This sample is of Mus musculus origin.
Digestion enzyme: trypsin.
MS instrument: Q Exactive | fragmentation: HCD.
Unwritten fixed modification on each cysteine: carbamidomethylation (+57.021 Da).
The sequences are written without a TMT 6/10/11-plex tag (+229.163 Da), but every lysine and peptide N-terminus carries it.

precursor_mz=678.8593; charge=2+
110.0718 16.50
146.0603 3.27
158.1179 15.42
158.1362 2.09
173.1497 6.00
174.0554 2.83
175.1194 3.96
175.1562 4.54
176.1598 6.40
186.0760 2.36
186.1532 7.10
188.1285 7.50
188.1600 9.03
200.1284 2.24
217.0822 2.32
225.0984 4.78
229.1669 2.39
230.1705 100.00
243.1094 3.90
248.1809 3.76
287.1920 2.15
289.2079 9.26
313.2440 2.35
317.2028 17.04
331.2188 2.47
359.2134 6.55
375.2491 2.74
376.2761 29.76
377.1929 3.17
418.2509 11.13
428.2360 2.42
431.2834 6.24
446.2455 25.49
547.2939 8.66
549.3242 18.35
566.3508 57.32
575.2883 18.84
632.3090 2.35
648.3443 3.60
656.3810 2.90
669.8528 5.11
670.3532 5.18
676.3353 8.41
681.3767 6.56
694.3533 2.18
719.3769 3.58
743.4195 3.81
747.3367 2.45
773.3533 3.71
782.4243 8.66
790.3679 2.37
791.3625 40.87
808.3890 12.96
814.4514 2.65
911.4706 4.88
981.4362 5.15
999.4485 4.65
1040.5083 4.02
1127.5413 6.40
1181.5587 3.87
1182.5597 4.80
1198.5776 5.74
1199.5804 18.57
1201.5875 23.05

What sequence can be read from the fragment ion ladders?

Precursor: m/z 678.8593; charge: 2+; neutral mass: 1355.704 Da.

y ions, from the C-terminus, starting at water plus a proton (19.018):
y1 376.2761: +357.2583 = K(+229.16)
y2 566.3508: +190.0747 = W(+3.99)
y3 681.3767: +115.0259 = D
y4 782.4243: +101.0476 = T
y5 911.4706: +129.0463 = E
y6 1040.5083: +129.0377 = E
From: last y ion; to: whole peptide (MH+); difference: 316.20 = S with the terminal +229.16

Reading the b ions from the N-terminus, with a proton (1.007) as the start:
b1 317.2028: +316.1955 = S with the terminal +229.16
b2 446.2455: +129.0427 = E
b3 575.2883: +129.0428 = E
b4 676.3353: +101.0470 = T
b5 791.3625: +115.0272 = D
b6 981.4362: +190.0737 = W(+3.99)
How far from the last b ion to MH+ minus water? 357.26 = K(+229.16)

So the match is SEETDW[Trp->Kynurenin]K, and its mass works out to 1355.697 Da.

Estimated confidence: highly likely, 90%
Fragment matches:
m/z 376.2761: y(1)
m/z 566.3508: y(2)
m/z 681.3767: y(3)
m/z 782.4243: y(4)
m/z 911.4706: y(5)
m/z 1040.5083: y(6)
m/z 317.2028: b(1)
m/z 446.2455: b(2)
m/z 575.2883: b(3)
m/z 676.3353: b(4)
m/z 791.3625: b(5)
m/z 981.4362: b(6)
m/z 549.3242: y(2)-NH3
m/z 428.2360: b(2)-H2O
m/z 773.3533: b(5)-H2O
m/z 289.2079: a(1)
m/z 418.2509: a(2)
m/z 547.2939: a(3)
m/z 648.3443: a(4)
m/z 669.8528: precursor-H2O++
m/z 217.0822: TD internal
m/z 230.1705: whole tag
m/z 670.3532: precursor-H2O++ iso1